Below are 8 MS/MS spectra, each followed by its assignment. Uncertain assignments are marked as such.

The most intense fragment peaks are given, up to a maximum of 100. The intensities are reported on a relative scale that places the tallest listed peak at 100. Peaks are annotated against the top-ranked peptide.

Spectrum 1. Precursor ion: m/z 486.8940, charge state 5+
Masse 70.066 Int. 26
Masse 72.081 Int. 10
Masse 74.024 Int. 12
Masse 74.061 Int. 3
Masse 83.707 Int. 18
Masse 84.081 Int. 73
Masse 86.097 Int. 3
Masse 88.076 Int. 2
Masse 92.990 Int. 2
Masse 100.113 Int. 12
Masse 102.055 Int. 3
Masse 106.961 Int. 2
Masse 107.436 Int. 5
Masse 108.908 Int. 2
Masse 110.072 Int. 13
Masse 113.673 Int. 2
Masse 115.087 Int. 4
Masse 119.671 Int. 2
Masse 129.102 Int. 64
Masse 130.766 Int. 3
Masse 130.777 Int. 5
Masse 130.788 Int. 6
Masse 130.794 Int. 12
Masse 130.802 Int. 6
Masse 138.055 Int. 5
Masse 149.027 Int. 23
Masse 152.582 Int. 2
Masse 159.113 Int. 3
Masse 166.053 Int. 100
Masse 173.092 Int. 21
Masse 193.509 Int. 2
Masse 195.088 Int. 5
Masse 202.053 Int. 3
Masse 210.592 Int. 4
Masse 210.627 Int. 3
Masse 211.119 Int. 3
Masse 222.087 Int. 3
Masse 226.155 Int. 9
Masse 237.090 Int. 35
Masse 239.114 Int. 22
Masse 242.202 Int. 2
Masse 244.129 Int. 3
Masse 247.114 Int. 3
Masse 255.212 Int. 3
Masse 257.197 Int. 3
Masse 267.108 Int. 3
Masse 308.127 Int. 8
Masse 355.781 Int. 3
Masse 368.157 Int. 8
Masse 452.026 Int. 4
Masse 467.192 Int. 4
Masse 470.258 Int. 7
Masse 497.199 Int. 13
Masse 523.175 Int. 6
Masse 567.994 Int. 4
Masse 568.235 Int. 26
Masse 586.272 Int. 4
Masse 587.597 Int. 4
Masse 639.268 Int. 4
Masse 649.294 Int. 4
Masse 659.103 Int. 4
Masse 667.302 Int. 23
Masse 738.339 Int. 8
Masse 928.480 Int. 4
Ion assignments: nothing assigned
Match: unassigned

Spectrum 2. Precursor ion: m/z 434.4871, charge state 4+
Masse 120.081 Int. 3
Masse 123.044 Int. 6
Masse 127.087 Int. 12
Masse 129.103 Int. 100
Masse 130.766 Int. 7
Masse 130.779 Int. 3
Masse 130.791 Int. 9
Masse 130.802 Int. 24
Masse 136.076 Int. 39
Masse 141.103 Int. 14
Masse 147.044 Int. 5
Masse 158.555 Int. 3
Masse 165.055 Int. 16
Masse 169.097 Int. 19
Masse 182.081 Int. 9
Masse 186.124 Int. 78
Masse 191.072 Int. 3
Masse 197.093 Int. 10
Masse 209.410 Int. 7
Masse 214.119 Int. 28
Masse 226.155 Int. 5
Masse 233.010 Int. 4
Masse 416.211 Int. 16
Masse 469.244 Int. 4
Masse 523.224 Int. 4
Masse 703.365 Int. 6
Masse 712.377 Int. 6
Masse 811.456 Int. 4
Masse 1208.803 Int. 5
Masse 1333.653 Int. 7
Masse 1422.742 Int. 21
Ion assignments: nothing assigned
Match: unidentified

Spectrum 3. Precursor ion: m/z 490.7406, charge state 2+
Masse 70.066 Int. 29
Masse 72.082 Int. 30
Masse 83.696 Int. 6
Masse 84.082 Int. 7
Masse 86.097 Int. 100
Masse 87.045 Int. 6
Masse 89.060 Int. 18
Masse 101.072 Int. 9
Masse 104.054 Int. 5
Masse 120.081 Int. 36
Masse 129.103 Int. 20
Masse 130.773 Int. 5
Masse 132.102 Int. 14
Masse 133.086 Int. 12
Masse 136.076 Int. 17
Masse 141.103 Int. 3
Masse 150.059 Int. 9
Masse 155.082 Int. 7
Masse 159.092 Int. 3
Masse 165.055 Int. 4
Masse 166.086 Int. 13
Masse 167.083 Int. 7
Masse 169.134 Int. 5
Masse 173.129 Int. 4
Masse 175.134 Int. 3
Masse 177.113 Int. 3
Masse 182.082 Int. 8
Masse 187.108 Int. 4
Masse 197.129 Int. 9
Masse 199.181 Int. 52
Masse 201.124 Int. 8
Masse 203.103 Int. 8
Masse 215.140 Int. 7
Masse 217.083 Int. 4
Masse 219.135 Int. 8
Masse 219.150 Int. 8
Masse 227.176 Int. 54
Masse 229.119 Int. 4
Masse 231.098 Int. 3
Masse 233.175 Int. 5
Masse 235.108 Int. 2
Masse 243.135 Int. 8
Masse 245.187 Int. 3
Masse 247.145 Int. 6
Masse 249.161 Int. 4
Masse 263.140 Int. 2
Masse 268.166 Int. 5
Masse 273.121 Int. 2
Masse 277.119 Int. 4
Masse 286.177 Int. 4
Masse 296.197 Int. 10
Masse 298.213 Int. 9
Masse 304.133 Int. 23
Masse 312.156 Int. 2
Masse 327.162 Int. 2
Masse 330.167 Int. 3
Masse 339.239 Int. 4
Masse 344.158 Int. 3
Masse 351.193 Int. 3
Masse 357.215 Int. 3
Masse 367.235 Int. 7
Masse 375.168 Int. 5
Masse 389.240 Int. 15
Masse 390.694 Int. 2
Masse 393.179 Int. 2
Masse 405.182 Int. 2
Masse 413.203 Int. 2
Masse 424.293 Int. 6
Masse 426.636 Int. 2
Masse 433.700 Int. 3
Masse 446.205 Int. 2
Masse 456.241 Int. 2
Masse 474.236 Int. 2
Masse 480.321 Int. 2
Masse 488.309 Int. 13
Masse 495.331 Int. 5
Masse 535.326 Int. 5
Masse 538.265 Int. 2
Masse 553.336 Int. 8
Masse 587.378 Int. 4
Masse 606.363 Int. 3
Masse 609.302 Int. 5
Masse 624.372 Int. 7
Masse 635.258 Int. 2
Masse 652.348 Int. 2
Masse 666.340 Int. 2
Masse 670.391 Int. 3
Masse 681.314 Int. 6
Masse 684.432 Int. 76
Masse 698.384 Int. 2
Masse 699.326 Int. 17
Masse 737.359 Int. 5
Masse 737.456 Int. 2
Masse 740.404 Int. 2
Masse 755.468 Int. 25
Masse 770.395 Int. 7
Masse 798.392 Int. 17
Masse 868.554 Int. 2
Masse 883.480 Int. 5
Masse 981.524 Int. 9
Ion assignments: nothing assigned
Match: none found

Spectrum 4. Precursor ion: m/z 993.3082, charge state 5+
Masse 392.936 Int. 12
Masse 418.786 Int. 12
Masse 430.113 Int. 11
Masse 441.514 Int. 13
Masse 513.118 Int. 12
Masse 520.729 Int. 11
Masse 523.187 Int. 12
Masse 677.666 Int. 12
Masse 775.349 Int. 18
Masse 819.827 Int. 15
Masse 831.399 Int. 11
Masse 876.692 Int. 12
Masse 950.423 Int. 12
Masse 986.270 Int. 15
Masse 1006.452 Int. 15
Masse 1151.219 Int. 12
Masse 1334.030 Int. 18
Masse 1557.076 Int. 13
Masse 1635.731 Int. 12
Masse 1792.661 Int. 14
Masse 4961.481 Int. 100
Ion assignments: nothing assigned
Match: unknown

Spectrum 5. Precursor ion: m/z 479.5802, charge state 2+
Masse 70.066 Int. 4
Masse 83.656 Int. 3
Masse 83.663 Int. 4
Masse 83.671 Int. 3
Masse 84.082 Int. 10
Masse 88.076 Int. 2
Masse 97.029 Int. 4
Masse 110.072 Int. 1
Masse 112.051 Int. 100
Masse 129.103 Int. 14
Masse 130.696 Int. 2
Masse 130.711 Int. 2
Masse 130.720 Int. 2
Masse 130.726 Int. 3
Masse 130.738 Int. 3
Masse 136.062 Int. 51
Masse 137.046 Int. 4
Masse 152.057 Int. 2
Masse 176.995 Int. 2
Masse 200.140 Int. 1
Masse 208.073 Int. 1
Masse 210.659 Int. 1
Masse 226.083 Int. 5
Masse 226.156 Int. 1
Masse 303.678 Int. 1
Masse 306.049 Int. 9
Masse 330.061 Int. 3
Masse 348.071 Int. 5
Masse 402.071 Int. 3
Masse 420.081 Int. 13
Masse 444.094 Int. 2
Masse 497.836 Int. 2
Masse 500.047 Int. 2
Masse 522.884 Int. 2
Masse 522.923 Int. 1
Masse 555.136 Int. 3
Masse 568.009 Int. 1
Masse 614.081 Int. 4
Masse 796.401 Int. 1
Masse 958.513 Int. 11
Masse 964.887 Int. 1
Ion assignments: nothing assigned
Match: unassigned

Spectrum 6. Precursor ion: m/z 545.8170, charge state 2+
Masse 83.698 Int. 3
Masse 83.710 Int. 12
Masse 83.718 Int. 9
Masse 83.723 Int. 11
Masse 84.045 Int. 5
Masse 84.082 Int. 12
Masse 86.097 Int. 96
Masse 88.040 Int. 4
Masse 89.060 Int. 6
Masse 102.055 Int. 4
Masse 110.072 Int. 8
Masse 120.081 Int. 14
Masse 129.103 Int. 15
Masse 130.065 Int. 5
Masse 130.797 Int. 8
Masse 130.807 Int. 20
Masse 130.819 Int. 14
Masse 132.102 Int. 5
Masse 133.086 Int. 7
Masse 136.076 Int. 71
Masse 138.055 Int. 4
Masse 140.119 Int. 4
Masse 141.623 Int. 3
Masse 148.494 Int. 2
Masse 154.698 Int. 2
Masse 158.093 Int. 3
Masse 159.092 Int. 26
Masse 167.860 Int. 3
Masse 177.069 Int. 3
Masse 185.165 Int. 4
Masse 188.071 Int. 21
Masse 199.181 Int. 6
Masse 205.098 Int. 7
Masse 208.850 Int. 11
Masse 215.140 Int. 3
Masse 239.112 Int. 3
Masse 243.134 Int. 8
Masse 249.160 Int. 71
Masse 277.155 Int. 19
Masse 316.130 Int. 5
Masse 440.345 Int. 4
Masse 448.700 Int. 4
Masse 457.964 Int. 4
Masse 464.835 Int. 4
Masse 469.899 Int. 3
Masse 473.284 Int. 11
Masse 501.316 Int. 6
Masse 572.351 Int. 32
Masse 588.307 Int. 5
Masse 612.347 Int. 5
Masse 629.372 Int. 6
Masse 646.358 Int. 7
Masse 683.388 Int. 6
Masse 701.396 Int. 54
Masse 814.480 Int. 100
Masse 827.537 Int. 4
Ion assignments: 132.10 y1; 473.28 y4; 572.35 y5; 701.40 y6; 814.48 y7; 277.16 b2; 683.39 y6-H2O; 249.16 a2; 215.14 internal-IE-CO; 243.13 internal-IE; 84.05 imm(E-H2O); 86.10 imm(L/I); 102.06 imm(E); 136.08 imm(Y)
Match: YIIEVNARL (prob. 95%)
Calculated mass: 1089.6182 Da
Explained intensity: 61%
Cleavages seen: 5 of 8
Species: Homo sapiens

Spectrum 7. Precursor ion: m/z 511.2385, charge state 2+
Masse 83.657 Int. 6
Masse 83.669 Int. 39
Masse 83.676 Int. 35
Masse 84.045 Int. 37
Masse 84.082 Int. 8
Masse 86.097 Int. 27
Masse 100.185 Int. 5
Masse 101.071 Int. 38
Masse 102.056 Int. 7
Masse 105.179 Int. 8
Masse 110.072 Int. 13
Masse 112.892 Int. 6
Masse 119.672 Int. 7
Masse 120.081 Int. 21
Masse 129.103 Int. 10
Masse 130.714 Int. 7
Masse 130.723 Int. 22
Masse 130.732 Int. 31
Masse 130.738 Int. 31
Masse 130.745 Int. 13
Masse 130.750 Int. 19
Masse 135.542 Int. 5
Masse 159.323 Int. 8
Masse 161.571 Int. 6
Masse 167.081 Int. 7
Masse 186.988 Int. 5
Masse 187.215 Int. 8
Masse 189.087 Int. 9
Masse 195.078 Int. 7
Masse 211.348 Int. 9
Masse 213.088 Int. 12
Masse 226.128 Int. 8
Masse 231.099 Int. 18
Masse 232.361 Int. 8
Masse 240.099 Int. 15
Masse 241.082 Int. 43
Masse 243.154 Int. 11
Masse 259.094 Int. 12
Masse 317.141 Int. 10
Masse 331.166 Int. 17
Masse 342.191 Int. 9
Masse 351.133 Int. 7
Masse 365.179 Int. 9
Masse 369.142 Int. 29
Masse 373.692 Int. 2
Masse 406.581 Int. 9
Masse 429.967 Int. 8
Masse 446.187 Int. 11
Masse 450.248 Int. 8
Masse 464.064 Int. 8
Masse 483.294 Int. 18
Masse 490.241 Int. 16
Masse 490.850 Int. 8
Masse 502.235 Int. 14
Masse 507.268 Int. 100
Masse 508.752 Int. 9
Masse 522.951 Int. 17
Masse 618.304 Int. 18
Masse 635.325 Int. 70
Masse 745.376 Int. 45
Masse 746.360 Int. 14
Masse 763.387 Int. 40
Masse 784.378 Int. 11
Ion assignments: 450.25 y3; 507.27 y4; 635.33 y5; 763.39 y6; 259.09 b2; 490.24 y4-NH3; 618.30 y5-NH3; 746.36 y6-NH3; 241.08 b2-H2O; 369.14 b3-H2O; 102.06 a1; 231.10 a2; 502.24 precursor-H2O++; 342.19 internal-QGR; 84.05 imm(E-H2O); 101.07 imm(Q); 120.08 imm(F)
Match: EEQQGRQF (prob. 90%)
Calculated mass: 1020.4625 Da
Explained intensity: 45%
Cleavages seen: 4 of 7
Species: Homo sapiens

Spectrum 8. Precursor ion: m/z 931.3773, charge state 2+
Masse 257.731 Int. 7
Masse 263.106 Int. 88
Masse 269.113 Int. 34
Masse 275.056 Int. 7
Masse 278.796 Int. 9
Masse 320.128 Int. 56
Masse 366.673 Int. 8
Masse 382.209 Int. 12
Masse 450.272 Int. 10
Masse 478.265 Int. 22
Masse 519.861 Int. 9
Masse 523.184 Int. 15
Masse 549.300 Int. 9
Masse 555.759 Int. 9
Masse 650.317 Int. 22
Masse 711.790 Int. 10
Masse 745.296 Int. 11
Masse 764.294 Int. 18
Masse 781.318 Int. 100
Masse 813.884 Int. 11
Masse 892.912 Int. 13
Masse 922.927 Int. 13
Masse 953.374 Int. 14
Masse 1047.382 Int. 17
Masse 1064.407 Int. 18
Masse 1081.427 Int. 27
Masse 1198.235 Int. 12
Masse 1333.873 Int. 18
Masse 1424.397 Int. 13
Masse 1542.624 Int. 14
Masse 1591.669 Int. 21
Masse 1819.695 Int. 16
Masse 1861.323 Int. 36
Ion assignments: 263.11 y2; 320.13 y3; 781.32 y7; 953.37 b8; 1081.43 b9; 1542.62 b13; 764.29 y7-NH3; 1064.41 b9-NH3
Match: NDFGNYNQQPSNYGPM[Oxidation] (prob. 90%)
Calculated mass: 1860.7373 Da
Explained intensity: 48%
Cleavages seen: 4 of 15
Species: Homo sapiens

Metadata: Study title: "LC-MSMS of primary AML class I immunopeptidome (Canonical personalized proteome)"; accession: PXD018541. The origin of the sample is Homo sapiens. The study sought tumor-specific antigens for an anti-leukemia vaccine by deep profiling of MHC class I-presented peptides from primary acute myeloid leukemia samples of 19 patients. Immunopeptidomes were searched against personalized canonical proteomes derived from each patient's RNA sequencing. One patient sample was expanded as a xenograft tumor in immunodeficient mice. Measurement was carried out with no protease digestion. Instrument used: Q Exactive HF.